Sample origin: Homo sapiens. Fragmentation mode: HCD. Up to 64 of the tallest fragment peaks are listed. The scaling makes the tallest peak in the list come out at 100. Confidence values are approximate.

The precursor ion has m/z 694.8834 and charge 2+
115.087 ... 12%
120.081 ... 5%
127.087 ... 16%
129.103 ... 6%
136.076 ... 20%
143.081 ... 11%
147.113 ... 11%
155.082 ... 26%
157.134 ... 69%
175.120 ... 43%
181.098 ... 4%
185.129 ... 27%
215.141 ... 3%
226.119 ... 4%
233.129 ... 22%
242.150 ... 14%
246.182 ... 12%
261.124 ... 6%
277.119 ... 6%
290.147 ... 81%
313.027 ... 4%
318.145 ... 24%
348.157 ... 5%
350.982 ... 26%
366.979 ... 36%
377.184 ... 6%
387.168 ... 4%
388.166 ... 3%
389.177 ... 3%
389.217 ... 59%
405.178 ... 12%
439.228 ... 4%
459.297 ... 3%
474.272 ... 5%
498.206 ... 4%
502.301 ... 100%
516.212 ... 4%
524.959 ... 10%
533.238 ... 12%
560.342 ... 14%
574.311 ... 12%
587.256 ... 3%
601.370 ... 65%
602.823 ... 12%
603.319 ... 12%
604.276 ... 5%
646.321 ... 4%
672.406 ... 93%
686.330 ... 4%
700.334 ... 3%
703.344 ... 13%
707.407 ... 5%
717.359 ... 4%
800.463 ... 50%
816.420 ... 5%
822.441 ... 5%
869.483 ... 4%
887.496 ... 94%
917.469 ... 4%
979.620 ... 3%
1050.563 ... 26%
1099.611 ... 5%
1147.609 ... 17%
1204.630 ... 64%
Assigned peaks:
m/z 127.087: int(GP-CO)
m/z 136.076: imm(Y)
m/z 155.082: int(GP)
m/z 157.134: a2
m/z 175.120: y1
m/z 185.129: b2
m/z 233.129: int(PY-CO)
m/z 242.150: b3
m/z 261.124: int(PY)
m/z 290.147: y2
m/z 318.145: int(GPY)
m/z 348.157: int(PYS)
m/z 389.217: y3
m/z 405.178: int(GPYS)
m/z 502.301: y4
m/z 574.311: y10++
m/z 601.370: y5
m/z 602.823: y11++
m/z 603.319: y11++ isotope
m/z 646.321: int(PYSQAV)
m/z 672.406: y6
m/z 700.334: b7-NH3
m/z 717.359: b7
m/z 800.463: y7
m/z 869.483: y8-H2O
m/z 887.496: y8
m/z 1050.563: y9
m/z 1099.611: b11
m/z 1147.609: y10
m/z 1204.630: y11
Putative peptide: AIGPYSQAVLVDR (prob. 99%)
Modified residues: none
Elemental formula: C62H101N17O19
Monoisotopic mass: 1387.7460 Da
Intensity explained: 79%
Backbone bonds with an ion: 11 of 12
Organism: Homo sapiens
Neutral mass: 1387.752 Da